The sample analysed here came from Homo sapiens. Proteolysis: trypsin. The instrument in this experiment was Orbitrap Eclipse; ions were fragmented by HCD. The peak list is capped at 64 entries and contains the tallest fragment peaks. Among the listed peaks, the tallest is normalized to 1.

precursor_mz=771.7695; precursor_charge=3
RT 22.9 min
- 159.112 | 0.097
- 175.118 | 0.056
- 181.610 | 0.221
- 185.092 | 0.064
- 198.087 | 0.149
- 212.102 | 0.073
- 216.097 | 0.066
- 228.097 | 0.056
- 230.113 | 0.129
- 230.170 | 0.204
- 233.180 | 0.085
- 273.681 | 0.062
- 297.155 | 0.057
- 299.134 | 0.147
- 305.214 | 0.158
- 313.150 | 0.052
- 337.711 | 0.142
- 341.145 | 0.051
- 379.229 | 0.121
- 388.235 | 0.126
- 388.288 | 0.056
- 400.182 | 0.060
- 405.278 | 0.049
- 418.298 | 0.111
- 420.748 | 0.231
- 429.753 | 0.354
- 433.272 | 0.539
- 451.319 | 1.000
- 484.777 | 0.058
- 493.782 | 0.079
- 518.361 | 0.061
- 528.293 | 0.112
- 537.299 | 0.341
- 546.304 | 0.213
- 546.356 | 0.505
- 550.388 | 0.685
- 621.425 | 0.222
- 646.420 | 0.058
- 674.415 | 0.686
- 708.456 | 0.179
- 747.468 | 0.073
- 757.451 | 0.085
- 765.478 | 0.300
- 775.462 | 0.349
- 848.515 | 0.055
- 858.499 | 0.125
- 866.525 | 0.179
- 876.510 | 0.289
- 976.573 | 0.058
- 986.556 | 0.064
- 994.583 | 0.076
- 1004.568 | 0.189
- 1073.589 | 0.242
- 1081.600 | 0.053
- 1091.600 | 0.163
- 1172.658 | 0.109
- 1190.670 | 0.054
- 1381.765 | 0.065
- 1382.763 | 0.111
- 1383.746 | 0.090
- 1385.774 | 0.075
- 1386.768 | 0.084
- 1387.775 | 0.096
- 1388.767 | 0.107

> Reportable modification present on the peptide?
Yes. Modification(s): a TMTpro tag on the N-terminus and a TMTpro tag on K17.

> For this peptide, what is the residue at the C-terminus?
It is lysine (K).

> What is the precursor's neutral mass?
2312.287 Da, from (m/z − 1.00728) × 3.

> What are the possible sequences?
- (tmtpro)-QLQTTQSVEGATGSAVK(tmtpro), probability 99%

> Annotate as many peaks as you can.
198.087 -> internal-QS-18, 212.102 -> internal-QT-18, 216.097 -> internal-QS, 230.113 -> internal-QT, 305.214 -> tag ion, 405.278 -> a1, 433.272 -> b1, 451.319 -> y1, 518.361 -> a2, 546.356 -> b2, 550.388 -> y2, 621.425 -> y3, 646.420 -> a3, 674.415 -> b3, 708.456 -> y4, 747.468 -> y5-18, 757.451 -> b4-18, 765.478 -> y5, 775.462 -> b4, 848.515 -> y6-18, 858.499 -> b5-18, 866.525 -> y6, 876.510 -> b5, 976.573 -> y8-18, 986.556 -> b6-18, 994.583 -> y8, 1004.568 -> b6, 1073.589 -> b7-18, 1091.600 -> b7, 1172.658 -> b8-18, 1190.670 -> b8

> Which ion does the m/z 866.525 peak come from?
The ion observed at m/z 866.525 is y6. It represents the last 6 residues (TGSAVK), charge 1+.

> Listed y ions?
y1, y2, y3, y4, y5, y6 and y8.

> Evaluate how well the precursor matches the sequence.
The theoretical m/z is 771.7684, which gives an error of +1.5 ppm.